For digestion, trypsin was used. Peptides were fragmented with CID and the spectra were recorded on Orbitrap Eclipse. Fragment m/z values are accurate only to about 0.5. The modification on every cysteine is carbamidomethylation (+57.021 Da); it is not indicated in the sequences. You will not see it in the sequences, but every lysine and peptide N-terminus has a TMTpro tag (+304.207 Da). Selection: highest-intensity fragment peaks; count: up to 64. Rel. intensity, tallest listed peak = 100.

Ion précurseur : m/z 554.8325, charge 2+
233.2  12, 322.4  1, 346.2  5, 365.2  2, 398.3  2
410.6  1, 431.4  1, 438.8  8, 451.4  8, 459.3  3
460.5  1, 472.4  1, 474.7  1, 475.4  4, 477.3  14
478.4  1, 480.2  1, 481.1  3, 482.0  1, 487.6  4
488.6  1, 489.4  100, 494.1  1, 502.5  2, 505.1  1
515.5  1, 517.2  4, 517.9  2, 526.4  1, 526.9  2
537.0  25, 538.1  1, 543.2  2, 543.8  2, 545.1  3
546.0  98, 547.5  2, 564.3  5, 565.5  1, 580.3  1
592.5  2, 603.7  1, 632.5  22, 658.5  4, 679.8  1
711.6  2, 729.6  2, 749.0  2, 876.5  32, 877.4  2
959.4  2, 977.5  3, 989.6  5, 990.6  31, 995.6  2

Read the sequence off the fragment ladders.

Precursor m/z 554.8325, charge 2+, neutral mass 1107.650 Da.

The b ions, taken from the N-terminus, build up from a proton (1.007):
b2 517.2: +516.2 = a gap that could be D + P, or L/I + V, after taking off the terminal +304.21
b3 632.5: +115.3 = D
b4 729.6: +97.1 = P
b5 876.5: +146.9 = F
b6 977.5: +101.0 = T
From the last b ion to the whole peptide (MH+ - H2O): 113.1 = L/I

These steps get as far as {516.2}DPFTL, leaving the gaps open. I and L are not distinguished.

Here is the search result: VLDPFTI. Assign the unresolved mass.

(+304.21)-VL weighs 516.360, for the gap of 516.2.
Calculated mass 1107.650 Da; observed 1107.650 Da.

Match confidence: 95%
What each peak is: 233.2 (y2); 477.3 (y4); 517.2 (b2); 632.5 (b3); 729.6 (b4); 876.5 (b5); 977.5 (b6); 459.3 (y4-H2O); 489.4 (a2); 546.0 (prec-H2O++); 478.4 (y4 iso1); 877.4 (b5 iso1)